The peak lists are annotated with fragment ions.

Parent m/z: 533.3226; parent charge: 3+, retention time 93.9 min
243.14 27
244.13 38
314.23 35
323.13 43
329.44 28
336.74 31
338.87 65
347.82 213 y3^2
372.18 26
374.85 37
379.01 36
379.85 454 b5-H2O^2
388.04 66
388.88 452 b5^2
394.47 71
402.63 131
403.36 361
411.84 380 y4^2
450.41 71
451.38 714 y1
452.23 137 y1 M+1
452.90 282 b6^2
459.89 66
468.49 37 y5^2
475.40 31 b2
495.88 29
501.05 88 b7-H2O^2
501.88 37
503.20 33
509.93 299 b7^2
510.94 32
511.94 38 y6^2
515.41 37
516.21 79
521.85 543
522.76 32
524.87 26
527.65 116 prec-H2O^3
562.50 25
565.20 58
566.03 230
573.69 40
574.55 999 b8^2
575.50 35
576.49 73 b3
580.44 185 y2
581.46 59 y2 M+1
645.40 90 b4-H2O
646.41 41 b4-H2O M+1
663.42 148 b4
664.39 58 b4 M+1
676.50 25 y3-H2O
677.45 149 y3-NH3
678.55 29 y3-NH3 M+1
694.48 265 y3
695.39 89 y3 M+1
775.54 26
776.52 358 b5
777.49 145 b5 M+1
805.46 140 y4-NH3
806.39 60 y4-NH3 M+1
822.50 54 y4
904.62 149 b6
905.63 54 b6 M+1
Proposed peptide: [TMTpro]-GLTSIQNEK[TMTpro] - confident, 99%
Modified residues: a TMTpro tag on the N-terminus and a TMTpro tag on K9; Monoisotopic mass: 1596.9332 Da; Precursor mass error: +8.0 ppm; Backbone bonds with an ion: 7 of 8; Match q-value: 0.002; Protein: Zinc finger FYVE domain-containing protein 16 (ZFYVE16, Q7Z3T8); Measured neutral mass: 1596.946 Da; Residues the ladder does not order: G1-L2

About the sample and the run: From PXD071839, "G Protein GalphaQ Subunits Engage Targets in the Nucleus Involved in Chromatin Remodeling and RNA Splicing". The sample originates from Homo sapiens. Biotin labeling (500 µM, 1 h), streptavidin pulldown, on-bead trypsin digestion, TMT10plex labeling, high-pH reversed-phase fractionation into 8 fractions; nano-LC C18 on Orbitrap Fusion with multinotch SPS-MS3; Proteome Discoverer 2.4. Sample details: strain: HEK293A; material: cells; extract: streptavidin pulldown of biotinylated proteins; multiplexed conditions: Galphaq(Q209L)-TurboID, Galphaq(wild type)-TurboID, TurboID-CaaX control. Proteins were proteolysed with trypsin. Spectra were acquired by CID fragmentation; the instrument was Orbitrap Fusion. Fragment m/z values are accurate only to about 0.5.